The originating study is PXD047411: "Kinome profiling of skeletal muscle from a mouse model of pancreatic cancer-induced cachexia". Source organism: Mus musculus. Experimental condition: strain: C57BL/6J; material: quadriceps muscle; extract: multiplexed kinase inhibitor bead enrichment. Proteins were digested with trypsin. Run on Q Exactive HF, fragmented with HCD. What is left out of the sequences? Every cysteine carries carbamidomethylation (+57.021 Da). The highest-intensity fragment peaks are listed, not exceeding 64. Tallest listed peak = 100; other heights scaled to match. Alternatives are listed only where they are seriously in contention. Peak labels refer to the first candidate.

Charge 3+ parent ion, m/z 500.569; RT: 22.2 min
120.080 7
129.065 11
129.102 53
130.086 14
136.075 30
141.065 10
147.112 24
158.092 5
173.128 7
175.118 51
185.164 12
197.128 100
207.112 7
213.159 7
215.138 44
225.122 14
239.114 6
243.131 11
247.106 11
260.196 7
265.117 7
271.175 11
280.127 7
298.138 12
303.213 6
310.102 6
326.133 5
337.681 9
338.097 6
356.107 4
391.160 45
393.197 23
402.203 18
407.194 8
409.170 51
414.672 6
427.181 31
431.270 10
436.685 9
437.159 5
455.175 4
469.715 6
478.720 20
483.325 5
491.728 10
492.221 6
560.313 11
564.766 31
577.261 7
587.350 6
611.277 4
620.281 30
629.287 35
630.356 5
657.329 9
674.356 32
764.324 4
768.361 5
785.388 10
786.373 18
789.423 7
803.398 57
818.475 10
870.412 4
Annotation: y1+ +R (175.12); y2+ +K (303.21); y3+ +Q (431.27); y4+ +E (560.31); y5+ +N (674.36); y5++ (337.68); y6+ +E (803.40); y6++ (402.20); y9++ +N[Ammonia-loss]EV (564.77); y10++ +E (629.29); b2+ +EL (243.13); y1-NH3+ (158.09); y5-NH3+ (657.33); y6-H2O+ (785.39); y6-NH3+ (786.37); y6-H2O++ (393.20); y10-H2O++ (620.28); b2-H2O+ (225.12); a2+ (215.14); internal N[Ammonia-loss]EV (326.13); internal EN[Ammonia-loss]E-H2O (338.10); internal EN[Ammonia-loss]E (356.11); internal EN[Ammonia-loss]EV (455.18)
Proposed sequence: ELEN[Ammonia-loss]EVENEQKR - likely, 70%